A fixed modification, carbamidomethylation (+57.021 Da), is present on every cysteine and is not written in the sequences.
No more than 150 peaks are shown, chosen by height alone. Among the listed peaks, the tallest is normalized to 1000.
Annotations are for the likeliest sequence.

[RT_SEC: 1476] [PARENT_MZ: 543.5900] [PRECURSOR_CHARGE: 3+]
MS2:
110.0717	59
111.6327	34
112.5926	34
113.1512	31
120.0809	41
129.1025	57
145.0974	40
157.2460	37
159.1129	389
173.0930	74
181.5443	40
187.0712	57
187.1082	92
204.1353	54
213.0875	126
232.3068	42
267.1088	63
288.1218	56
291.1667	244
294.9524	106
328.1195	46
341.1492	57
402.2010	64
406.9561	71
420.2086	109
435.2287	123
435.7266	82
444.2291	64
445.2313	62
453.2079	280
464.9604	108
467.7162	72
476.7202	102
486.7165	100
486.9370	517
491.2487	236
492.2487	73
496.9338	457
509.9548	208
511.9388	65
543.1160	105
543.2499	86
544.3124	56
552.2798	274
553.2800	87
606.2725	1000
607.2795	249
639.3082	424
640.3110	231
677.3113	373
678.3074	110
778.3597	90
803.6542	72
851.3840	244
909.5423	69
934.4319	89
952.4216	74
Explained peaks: {"204.1353": "y2", "291.1667": "y3", "420.2086": "y4", "491.2487": "y5", "606.2725": "y6", "677.3113": "y7", "778.3597": "y8", "187.1082": "b2", "453.2079": "b4", "552.2798": "b5", "639.3082": "b6", "851.3840": "b8", "952.4216": "b9", "476.7202": "b9++", "129.1025": "y1-H2O", "402.2010": "y4-H2O", "486.7165": "y10-H2O++", "934.4319": "b9-H2O", "467.7162": "b9-H2O++", "159.1129": "a2", "145.0974": "int. TA-CO", "173.0930": "int. TA", "187.0712": "int. AD", "213.0875": "int. PD", "267.1088": "int. EH", "288.1218": "int. DTA", "110.0717": "immonium H", "492.2487": "y5 M+1", "553.2800": "b5 M+1", "607.2795": "y6 M+1", "640.3110": "b6 M+1"}
Possible peptides:
#1 SVEHVSPDTADAESGK: probable
Mods: none
Molecular formula: C66H105N19O29
Monoisotopic mass: 1627.7326 Da
Precursor mass error: +9.6 ppm
Share of listed intensity explained: 67%
Backbone bonds with an ion: 11 of 15
Protein match: RB1-inducible coiled-coil protein 1 (RB1CC1, Q8TDY2)
Position in protein: 261-276
Species: Homo sapiens
Precursor neutral mass: 1627.748 Da
Residues whose order the peaks leave open: S1-V2, E3-H4, P7-D8, G15-K16

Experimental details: Organism: Homo sapiens. enzyme=trypsin. The technique used to fragment the peptides was HCD.